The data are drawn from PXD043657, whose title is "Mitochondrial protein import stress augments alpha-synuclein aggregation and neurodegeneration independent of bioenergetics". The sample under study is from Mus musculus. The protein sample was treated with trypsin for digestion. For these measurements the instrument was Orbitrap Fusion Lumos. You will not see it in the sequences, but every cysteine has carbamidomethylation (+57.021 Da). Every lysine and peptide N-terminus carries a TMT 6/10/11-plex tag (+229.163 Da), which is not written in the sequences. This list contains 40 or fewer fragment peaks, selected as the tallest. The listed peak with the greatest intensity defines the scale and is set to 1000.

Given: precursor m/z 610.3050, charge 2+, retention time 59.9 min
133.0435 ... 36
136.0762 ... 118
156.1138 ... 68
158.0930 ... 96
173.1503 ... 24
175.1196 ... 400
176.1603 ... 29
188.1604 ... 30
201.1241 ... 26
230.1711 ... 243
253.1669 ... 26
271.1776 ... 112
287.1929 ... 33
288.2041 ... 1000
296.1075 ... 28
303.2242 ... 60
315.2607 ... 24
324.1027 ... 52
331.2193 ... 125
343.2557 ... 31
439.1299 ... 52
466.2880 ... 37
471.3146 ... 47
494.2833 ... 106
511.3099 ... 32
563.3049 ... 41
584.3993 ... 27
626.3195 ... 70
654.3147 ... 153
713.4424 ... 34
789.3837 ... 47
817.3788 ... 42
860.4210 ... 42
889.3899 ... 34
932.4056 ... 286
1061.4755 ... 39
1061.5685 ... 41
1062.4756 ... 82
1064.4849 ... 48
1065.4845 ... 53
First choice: TYCYDLR
Confidence: 0.99
Modified residues: only the fixed ones; Precursor error: +4.0 ppm; Bond coverage: 6 of 6; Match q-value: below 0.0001; Protein: Mitochondrial carrier homolog 2 (Mtch2, Q791V5); Location: 294-300; Species: Mus musculus; Observed mass: 1218.595 Da; Order not shown by the fragments: none
Identified fragments: 175.1196 (y1); 288.2041 (y2); 889.3899 (y6); 331.2193 (b1); 494.2833 (b2); 654.3147 (b3); 817.3788 (b4); 932.4056 (b5); 158.0930 (y1-NH3); 271.1776 (y2-NH3); 303.2242 (a1); 466.2880 (a2); 626.3195 (a3); 789.3837 (a4); 296.1075 (internal YC-CO); 324.1027 (internal YC); 439.1299 (internal CYD); 133.0435 (imm. C(cam)); 136.0762 (imm. Y); 230.1711 (cleaved tag)